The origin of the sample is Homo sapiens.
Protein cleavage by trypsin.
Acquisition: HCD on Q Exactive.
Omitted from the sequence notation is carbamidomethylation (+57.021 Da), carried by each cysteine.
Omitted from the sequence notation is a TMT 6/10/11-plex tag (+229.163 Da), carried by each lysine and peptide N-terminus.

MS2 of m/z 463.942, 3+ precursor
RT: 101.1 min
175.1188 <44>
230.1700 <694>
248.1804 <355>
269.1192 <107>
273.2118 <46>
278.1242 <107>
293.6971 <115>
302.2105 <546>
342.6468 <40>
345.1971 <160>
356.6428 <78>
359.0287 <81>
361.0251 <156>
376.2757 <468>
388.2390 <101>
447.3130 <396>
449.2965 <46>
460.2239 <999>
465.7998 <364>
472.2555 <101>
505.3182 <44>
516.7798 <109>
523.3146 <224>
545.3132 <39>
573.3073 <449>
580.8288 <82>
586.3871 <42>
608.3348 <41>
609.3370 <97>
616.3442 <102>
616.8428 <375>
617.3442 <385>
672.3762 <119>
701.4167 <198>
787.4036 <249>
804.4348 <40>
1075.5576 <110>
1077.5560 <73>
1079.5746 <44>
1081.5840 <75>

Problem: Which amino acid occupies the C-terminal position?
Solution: Lysine (K).

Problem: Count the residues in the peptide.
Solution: Residue count: 8.

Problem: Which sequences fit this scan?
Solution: DDIVDRAK [secure]

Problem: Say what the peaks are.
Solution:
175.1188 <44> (?)
230.1700 <694> (intact tag)
248.1804 <355> (?)
269.1192 <107> (?)
273.2118 <46> (?)
278.1242 <107> (?)
293.6971 <115> (y3-NH3²⁺)
302.2105 <546> (y3²⁺)
342.6468 <40> (?)
345.1971 <160> (b1)
356.6428 <78> (?)
359.0287 <81> (?)
361.0251 <156> (?)
376.2757 <468> (y1)
388.2390 <101> (?)
447.3130 <396> (y2)
449.2965 <46> (?)
460.2239 <999> (b2)
465.7998 <364> (y6²⁺)
472.2555 <101> (b6²⁺)
505.3182 <44> (?)
516.7798 <109> (?)
523.3146 <224> (y7²⁺)
545.3132 <39> (a3)
573.3073 <449> (b3)
580.8288 <82> (?)
586.3871 <42> (y3-NH3)
608.3348 <41> (?)
609.3370 <97> (?)
616.3442 <102> (?)
616.8428 <375> (?)
617.3442 <385> (?)
672.3762 <119> (b4)
701.4167 <198> (y4-NH3)
787.4036 <249> (b5)
804.4348 <40> (?)
1075.5576 <110> (?)
1077.5560 <73> (?)
1079.5746 <44> (?)
1081.5840 <75> (?)

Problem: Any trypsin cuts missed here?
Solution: After R6; 1 in total.

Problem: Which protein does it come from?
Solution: Glycine--tRNA ligase (GARS1, P41250), residues 116 to 123.

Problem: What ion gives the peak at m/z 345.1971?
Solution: At m/z 345.1971: b1, corresponding to the first residue (D), charge 1+.

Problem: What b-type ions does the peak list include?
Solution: b1, b2, b3, b4, b5 and b6.